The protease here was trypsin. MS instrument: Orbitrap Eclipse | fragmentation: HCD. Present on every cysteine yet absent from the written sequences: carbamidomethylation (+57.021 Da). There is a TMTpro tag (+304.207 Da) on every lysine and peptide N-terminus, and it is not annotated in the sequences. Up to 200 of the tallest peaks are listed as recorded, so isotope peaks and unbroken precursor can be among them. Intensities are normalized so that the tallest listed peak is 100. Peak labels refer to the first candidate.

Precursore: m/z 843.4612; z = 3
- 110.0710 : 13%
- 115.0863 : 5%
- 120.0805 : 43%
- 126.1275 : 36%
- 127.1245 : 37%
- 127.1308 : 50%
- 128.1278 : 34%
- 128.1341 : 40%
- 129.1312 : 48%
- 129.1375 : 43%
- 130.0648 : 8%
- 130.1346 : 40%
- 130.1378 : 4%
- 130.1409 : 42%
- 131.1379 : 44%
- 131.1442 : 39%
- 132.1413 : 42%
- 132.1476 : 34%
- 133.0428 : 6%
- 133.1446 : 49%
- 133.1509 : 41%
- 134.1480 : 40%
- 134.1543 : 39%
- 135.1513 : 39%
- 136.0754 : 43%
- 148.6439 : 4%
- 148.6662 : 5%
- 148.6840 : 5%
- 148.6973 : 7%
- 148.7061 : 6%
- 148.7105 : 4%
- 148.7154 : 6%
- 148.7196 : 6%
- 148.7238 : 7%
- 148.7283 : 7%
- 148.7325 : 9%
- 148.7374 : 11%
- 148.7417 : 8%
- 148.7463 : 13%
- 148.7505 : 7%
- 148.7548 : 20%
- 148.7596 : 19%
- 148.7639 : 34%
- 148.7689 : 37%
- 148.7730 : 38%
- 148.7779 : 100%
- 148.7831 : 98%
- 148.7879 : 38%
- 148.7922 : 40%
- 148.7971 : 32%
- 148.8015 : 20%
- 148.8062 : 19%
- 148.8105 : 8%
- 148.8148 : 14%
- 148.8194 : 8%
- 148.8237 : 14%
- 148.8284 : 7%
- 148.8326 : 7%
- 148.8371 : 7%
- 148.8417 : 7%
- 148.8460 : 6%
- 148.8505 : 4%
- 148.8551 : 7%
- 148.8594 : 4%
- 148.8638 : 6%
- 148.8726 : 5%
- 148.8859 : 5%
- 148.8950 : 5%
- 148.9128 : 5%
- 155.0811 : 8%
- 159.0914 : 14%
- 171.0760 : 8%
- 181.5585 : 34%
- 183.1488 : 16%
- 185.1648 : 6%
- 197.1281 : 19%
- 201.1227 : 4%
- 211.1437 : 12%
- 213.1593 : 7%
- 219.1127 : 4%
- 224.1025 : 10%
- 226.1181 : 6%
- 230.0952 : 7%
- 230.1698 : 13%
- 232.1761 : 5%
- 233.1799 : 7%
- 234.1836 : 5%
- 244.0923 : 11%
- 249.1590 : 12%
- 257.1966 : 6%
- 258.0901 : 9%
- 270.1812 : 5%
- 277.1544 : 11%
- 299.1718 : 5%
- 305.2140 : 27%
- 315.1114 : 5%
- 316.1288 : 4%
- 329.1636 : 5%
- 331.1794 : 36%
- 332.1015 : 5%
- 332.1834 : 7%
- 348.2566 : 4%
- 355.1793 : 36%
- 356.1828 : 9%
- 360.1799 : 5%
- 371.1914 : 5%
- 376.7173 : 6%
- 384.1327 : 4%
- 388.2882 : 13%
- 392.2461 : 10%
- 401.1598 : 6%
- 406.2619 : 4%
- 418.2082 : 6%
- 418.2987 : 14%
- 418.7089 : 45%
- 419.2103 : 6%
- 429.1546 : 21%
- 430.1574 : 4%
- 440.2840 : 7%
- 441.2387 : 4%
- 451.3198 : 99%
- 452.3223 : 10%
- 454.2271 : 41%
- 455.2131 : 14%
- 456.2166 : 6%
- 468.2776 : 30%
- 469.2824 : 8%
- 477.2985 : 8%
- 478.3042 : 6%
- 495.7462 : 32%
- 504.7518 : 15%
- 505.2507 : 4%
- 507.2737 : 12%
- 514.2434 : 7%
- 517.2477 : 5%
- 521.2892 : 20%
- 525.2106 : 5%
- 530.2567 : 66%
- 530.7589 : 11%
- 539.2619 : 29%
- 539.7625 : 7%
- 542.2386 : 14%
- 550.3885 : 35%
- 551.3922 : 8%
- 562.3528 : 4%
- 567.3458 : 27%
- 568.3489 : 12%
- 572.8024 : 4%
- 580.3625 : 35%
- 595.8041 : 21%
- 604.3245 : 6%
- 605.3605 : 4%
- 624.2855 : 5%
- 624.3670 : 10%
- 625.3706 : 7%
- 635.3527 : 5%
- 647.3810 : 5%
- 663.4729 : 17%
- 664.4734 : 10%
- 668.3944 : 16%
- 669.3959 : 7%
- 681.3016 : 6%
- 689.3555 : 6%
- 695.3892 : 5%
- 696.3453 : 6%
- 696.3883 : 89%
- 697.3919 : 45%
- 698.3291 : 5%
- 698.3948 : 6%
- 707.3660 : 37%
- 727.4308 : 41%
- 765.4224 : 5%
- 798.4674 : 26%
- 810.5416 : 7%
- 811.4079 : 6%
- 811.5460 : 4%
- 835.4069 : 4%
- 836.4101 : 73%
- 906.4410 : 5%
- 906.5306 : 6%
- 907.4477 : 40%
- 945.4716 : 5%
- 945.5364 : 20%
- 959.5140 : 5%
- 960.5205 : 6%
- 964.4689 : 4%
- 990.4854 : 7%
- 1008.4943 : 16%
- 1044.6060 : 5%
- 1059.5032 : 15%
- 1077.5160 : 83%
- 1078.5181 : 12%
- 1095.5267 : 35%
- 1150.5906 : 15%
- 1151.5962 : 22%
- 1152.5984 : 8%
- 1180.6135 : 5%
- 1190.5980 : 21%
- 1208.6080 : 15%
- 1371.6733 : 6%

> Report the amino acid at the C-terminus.
K, that is, lysine.

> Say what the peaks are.
451.3198  y1
580.3625  y2
727.4308  y3
798.4674  y4
945.5364  y5
1044.6060  y6
392.2461  b1
521.2892  b2
707.3660  b3
836.4101  b4
907.4477  b5
1008.4943  b6
1095.5267  b7
1208.6080  b8
1371.6733  b9
562.3528  y2-H2O
689.3555  b3-H2O
990.4854  b6-H2O
1077.5160  b7-H2O
1190.5980  b8-H2O
1180.6135  a8
120.0805  imm(F)
136.0754  imm(Y)
159.0914  imm(W)
305.2140  cleaved tag
126.1275  reporter ion
127.1245  reporter ion
127.1308  reporter ion
128.1278  reporter ion
128.1341  reporter ion
129.1312  reporter ion
129.1375  reporter ion
130.1346  reporter ion
130.1378  reporter ion
130.1409  reporter ion
131.1379  reporter ion
131.1442  reporter ion
132.1413  reporter ion
132.1476  reporter ion
133.1446  reporter ion
133.1509  reporter ion
134.1480  reporter ion
134.1543  reporter ion
135.1513  reporter ion
452.3223  y1 iso1
1078.5181  b7-H2O iso1

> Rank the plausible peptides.
SEWEATSIYLVFAFEK (high)

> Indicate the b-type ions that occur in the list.
b1, b2, b3, b4, b5, b6, b7, b8 and b9.